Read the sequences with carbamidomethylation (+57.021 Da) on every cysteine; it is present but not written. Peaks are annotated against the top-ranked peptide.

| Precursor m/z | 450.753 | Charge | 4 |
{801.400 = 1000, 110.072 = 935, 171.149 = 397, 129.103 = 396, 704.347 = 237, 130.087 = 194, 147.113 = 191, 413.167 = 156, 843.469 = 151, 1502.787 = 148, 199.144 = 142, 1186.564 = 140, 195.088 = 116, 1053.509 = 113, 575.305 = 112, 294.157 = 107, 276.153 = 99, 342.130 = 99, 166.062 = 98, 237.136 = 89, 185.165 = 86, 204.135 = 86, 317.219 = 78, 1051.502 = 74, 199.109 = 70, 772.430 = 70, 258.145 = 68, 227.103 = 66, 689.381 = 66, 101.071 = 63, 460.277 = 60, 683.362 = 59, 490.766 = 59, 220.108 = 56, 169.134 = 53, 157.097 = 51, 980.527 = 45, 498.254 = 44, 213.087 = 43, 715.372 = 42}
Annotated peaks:
m/z 101.07: Q immonium
m/z 110.07: H immonium
m/z 129.10: y(1)-H2O
m/z 130.09: y(1)-NH3
m/z 147.11: y(1)
m/z 157.10: internal GV
m/z 171.15: a(2)
m/z 195.09: internal HG
m/z 199.14: b(2)
m/z 204.14: y(2)
m/z 213.09: internal PD
m/z 237.14: internal VH
m/z 258.15: y(7) 3+
m/z 294.16: internal VHG
m/z 317.22: y(3)
m/z 490.77: y(9) 2+
m/z 683.36: y(13) 2+
m/z 772.43: y(7)
m/z 843.47: y(8)
m/z 980.53: y(9)
m/z 1502.79: y(14)
Peptide: VVVHGVQTHASRPDLGK
How sure: secure
PTMs: none
Calculated monoisotopic mass: 1798.9802 Da
Source protein: ArgE/DapE family peptidase (HMPREF9195_02074, A0AA87TE75)
Position in protein: 211-227
Measured neutral mass: 1798.983 Da
Looks chimeric with: VPEDAIEK (2+), giving y(2) 276.15, y(4) 460.28, y(5) 575.31, y(6) 704.35, y(7) 801.40

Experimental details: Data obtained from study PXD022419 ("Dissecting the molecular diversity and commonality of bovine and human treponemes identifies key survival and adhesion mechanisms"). Recorded for this sample: material: cell pellet. Digested with trypsin. The instrument was Q Exactive.